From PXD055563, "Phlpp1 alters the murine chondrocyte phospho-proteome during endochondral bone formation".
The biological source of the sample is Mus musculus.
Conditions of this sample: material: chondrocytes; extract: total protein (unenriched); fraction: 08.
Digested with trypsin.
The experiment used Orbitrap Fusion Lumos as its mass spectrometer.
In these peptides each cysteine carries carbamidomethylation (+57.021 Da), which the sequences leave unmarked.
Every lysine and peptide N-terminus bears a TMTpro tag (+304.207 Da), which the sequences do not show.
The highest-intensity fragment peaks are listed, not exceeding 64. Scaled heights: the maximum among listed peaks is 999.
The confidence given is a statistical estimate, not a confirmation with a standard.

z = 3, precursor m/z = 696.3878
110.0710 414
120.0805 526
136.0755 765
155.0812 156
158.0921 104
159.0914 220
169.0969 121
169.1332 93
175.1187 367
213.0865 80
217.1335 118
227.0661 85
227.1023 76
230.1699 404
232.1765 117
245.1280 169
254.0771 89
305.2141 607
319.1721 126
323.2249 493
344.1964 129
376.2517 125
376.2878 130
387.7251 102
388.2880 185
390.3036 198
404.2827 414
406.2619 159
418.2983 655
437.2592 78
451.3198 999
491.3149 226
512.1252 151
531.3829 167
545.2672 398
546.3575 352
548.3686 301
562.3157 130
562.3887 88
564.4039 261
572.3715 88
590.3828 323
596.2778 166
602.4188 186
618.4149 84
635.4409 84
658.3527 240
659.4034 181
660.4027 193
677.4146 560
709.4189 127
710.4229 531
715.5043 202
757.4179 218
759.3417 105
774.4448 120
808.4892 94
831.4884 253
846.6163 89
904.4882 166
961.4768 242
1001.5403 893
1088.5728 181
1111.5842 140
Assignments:
- y1, 175.1187
- y3, 319.1721
- y5, 545.2672
- y6, 658.3527
- y7, 757.4179
- y8, 904.4882
- y9, 1001.5403
- y10, 1088.5728
- b1, 404.2827
- b2, 491.3149
- b3, 590.3828
- b4, 677.4146
- b6, 831.4884
- y1-17, 158.0921
- b3-18, 572.3715
- b4-18, 659.4034
- a1, 376.2878
- a3, 562.3887
- internal PFV, 344.1964
- immonium F, 120.0805
- whole tag, 305.2141
Best match: VSVSPGPASPFVLPEGSR (confidence 99%)
Theoretical neutral mass: 2086.1383 Da
Explained intensity: 39%
Bond coverage: 13 of 17
Protein: tRNA pseudouridine synthase-like 1 (Pusl1, A2ADA5)
Protein's organism: Mus musculus
Residues whose order the peaks leave open: P5-G6, P7-A8, P14-E15, G16-S17